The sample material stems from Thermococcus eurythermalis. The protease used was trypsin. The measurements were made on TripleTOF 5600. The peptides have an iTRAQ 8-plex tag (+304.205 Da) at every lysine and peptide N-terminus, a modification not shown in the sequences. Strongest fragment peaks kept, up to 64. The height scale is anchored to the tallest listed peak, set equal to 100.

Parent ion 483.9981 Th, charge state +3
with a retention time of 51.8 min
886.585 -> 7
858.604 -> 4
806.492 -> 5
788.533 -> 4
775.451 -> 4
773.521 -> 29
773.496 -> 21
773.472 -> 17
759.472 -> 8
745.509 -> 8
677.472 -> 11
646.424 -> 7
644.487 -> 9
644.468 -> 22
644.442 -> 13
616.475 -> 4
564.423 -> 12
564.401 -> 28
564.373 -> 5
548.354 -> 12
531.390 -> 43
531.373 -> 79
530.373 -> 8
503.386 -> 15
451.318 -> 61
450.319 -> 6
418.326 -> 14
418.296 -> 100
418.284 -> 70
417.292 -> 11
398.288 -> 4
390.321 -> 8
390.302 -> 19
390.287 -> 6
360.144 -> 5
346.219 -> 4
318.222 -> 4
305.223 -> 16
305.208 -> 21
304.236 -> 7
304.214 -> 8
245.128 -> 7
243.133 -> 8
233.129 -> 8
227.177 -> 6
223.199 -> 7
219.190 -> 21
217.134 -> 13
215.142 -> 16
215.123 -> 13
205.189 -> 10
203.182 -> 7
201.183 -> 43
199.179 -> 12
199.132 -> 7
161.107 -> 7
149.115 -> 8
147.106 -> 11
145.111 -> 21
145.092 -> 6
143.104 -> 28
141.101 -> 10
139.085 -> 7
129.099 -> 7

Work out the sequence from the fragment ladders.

Precursor: m/z 483.9981; charge: 3+; neutral mass: 1448.972 Da.

y series, read from the C-terminus, beginning at water plus a proton (19.018):
y1 451.318: +432.300 = K(+304.21)
y2 564.401: +113.083 = L/I
y3 677.472: +113.071 = L/I
Interval from the last y ion to the full peptide (MH+): 772.51 = an unread stretch

b ladder, starting at 1.007 for a proton, read from the N-terminus:
b1 418.296: +417.289 = L/I with the terminal +304.21
b2 531.373: +113.077 = L/I
b3 644.468: +113.095 = L/I
b4 773.496: +129.028 = E
b5 886.585: +113.089 = L/I
From the last b ion up to MH+ less water: 545.38 = possibly K(+304.21) + L/I (order not shown)

LLIEIIK, calculated mass 1448.979 Da, is the peptide that was matched. These steps cannot tell L from I.

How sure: 99%
Labelled peaks: 305.21 tag ion; 390.30 a1; 418.30 b1; 451.32 y1; 503.39 a2; 531.37 b2; 564.40 y2; 616.48 a3; 644.47 b3; 677.47 y3; 745.51 a4; 773.50 b4; 788.53 y4-H2O; 858.60 a5; 886.59 b5